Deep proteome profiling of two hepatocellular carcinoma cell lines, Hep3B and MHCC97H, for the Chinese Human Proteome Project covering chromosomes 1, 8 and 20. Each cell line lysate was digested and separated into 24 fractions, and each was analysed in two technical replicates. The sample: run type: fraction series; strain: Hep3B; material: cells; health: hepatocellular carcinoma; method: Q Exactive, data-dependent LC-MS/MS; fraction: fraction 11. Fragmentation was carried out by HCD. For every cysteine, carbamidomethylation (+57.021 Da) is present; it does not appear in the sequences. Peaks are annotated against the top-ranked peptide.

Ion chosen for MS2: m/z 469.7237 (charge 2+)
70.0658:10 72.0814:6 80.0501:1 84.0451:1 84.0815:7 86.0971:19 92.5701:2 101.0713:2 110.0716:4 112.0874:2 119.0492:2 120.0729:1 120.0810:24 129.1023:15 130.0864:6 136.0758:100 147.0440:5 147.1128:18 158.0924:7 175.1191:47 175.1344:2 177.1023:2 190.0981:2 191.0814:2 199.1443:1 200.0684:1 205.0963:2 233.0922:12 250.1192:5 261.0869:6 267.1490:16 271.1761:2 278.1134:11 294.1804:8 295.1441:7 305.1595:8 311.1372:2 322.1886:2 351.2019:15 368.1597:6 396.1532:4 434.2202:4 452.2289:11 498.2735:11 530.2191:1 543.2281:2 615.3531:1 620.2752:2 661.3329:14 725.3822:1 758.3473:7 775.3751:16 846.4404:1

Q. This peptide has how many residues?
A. Its length is 7 residues.

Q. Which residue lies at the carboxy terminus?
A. Lysine (K).

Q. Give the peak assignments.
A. y1 = 147.1128, y2 = 294.1804, y3 = 351.2019, y4 = 498.2735, y5 = 661.3329, y6 = 775.3751, b2 = 278.1134, y1-H2O = 129.1023, y1-NH3 = 130.0864, y6-NH3 = 758.3473, b2-NH3 = 261.0869, a2 = 250.1192, internal-FG-CO = 177.1023, internal-FG = 205.0963, internal-YF = 311.1372, internal-YFG = 368.1597, K-NH3 immonium = 84.0815, F immonium = 120.0810, Y immonium = 136.0758

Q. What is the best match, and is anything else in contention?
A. YNYFGFK
Probability: 0.99

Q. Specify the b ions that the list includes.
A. b2.

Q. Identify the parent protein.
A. Ribonucleoside-diphosphate reductase large subunit (RRM1, P23921), residues 143 to 149.